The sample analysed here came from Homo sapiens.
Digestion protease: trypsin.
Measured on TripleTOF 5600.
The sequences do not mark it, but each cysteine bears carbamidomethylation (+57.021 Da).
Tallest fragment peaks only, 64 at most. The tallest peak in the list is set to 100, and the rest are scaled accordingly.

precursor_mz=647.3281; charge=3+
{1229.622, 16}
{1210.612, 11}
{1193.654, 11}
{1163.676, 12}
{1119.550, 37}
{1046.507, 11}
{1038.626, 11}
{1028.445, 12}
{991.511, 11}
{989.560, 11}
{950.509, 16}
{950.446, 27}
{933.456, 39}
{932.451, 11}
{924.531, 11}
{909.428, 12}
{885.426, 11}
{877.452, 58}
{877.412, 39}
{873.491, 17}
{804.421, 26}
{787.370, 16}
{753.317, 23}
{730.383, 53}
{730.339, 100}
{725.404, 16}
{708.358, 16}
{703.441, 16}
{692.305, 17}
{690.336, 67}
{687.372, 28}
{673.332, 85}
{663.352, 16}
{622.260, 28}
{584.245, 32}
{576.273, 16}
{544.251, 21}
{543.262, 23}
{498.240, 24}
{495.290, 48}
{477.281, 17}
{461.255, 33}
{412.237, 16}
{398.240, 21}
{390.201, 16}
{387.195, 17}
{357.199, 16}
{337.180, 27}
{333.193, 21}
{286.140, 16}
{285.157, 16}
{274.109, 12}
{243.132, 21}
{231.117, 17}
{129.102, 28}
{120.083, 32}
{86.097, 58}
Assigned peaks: 86.097: L/I immonium; 120.083: F immonium; 129.102: y1-H2O; 243.132: int LE; 285.157: int IGN; 333.193: y2; 387.195: y3-NH3; 390.201: b3; 461.255: y4; 543.262: b5-H2O; 544.251: b5-NH3; 576.273: y5; 673.332: y6; 690.336: b6-H2O; 730.339: y7; 877.412: y8; 932.451: b8-H2O; 950.446: b8; 1046.507: b9-NH3; 1119.550: y10; 1210.612: b10
What it could be:
1. EFIGNFLELFGPDGAWK, very high, 99%
Modifications: none
Error: +5.6 ppm
Backbone bonds with an ion: 9 of 16
Organism: Homo sapiens
Measured neutral mass: 1938.962 Da
Residues the ladder does not order: E1-I3, G4-L7, G14-A15, W16-K17